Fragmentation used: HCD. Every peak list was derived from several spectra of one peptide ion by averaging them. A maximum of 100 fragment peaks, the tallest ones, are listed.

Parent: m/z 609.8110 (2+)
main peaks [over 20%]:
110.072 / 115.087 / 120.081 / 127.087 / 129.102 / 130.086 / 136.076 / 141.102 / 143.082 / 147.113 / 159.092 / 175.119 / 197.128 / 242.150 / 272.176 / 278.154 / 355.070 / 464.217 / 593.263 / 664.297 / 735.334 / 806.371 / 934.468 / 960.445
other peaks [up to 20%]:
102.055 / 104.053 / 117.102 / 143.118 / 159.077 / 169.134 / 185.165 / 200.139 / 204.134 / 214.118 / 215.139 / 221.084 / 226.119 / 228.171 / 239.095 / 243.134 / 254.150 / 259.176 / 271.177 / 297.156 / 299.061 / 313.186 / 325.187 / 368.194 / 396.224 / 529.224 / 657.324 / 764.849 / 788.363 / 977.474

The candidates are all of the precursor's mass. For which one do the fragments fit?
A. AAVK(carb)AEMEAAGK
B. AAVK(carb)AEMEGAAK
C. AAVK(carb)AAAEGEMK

Option C, AAVK(carb)AAAEGEMK. Totals of matched b and y ions: 7 for A, 6 for B and 10 for C.

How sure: confident, 98%
Assigned peaks:
147.113: y1 +K
278.154: y2 +M
464.217: y4 +GE
593.263: y5 +E
664.297: y6 +A
735.334: y7 +A
806.371: y8 +A
977.474: y9 +K(carb)
143.082: b2 +AA
242.150: b3 +V
129.102: y1-H2O
130.086: y1-NH3
788.363: y8-H2O
960.445: y9-NH3
396.224: b4-NH3
115.087: a2
214.118: internal AAA
271.177: internal VK(carb)
102.055: imm E
104.053: imm M